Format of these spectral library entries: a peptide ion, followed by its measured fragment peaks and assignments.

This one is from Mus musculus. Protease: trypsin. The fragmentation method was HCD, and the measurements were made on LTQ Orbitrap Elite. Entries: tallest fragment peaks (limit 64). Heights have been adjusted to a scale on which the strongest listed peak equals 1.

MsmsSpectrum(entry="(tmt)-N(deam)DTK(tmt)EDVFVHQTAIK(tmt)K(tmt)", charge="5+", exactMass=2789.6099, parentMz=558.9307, data={101.071: (0.06, "Imm-Q"), 110.071: (1.00, "Imm-H"), 120.081: (0.39, "Imm-F"), 136.076: 0.15, 147.113: 0.08, 155.093: 0.08, 166.062: 0.05, 175.120: 0.04, 176.160: 0.04, 230.171: (0.45, "whole tag"), 248.181: 0.04, 249.099: 0.04, 266.126: (0.08, "int HQ"), 330.271: 0.05, 367.272: (0.05, "y2++"), 376.276: (0.16, "y1+"), 416.934: 0.05, 423.815: (0.05, "y3++"), 428.613: (0.04, "y7+++"), 459.333: (0.16, "y4++"), 459.770: (0.10, "b4++"), 460.223: (0.08, "b2+"), 509.360: 0.04, 509.857: (0.46, "y5++"), 518.819: 0.04, 524.290: (0.07, "b5++"), 564.876: (0.07, "y6-H2O++"), 565.374: (0.13, "y6-NH3++"), 573.389: 0.04, 573.886: (0.42, "y6++"), 575.333: 0.09, 575.840: 0.24, 581.306: 0.14, 581.805: (0.94, "b6++"), 592.354: 0.04, 611.383: 0.06, 617.338: 0.04, 624.880: 0.07, 625.375: 0.12, 630.842: 0.09, 631.339: (0.48, "b7++"), 642.416: (0.18, "y7++"), 682.874: 0.05, 690.876: 0.14, 692.438: 0.06, 704.374: 0.06, 704.874: (0.50, "b8++"), 706.906: 0.04, 707.404: 0.05, 740.412: 0.07, 753.908: 0.03, 754.407: (0.19, "b9++"), 759.496: 0.04, 860.585: 0.04, 861.578: 0.08, 863.596: 0.04, 864.587: 0.04, 959.618: 0.04, 960.619: 0.04, 961.615: 0.05, 972.614: 0.03, 989.641: 0.05, 992.651: 0.04, 1005.475: 0.04})
Reliability: 98%

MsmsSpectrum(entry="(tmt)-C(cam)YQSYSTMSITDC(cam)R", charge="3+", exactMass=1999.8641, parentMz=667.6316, data={101.071: (0.07, "Imm-Q"), 104.053: (0.13, "Imm-M"), 110.071: 0.17, 112.076: 0.10, 112.087: (0.05, "Imm-R-NH3"), 116.071: 0.05, 119.049: 0.05, 120.081: 0.06, 133.043: (0.09, "Imm-C(cam)"), 136.076: (1.00, "Imm-Y"), 157.097: 0.03, 158.092: (0.06, "y1-NH3+"), 171.077: (0.06, "int ST-H2O"), 173.129: (0.08, "int SI-CO"), 175.108: 0.06, 175.120: (0.13, "y1+"), 188.160: 0.04, 189.088: (0.04, "int ST"), 201.125: (0.03, "int SI"), 205.100: (0.04, "int TM-CO"), 219.082: (0.03, "int MS"), 223.108: 0.09, 230.171: (0.37, "whole tag"), 233.094: (0.04, "int TM"), 248.182: 0.05, 263.139: 0.05, 318.123: (0.11, "y2-NH3+"), 320.129: (0.04, "int STM"), 335.150: (0.53, "y2+"), 362.207: (0.07, "a1+"), 375.677: 0.06, 376.277: 0.05, 390.201: (0.28, "b1+"), 433.158: 0.04, 450.181: (0.06, "y3+"), 525.271: (0.08, "a2+"), 533.219: (0.03, "y4-H2O+"), 551.224: (0.12, "y4+"), 553.265: (0.23, "b2+"), 570.290: 0.13, 650.375: 0.06, 653.326: (0.07, "a3+"), 654.348: 0.04, 664.309: (0.07, "y5+"), 665.325: 0.03, 681.323: (0.29, "b3+"), 684.928: 0.03, 685.403: 0.05, 685.908: 0.05, 686.419: 0.05, 699.409: 0.04, 740.366: (0.06, "a4+"), 750.347: (0.12, "b4-H2O+"), 751.341: (0.26, "y6+"), 768.353: (0.23, "b4+"), 882.387: (0.08, "y7+"), 903.457: 0.04, 931.421: (0.06, "b5+"), 932.448: 0.03, 983.450: 0.04, 1000.465: 0.04, 1018.486: 0.04, 1019.477: 0.04, 1070.476: 0.05})
Reliability: 99%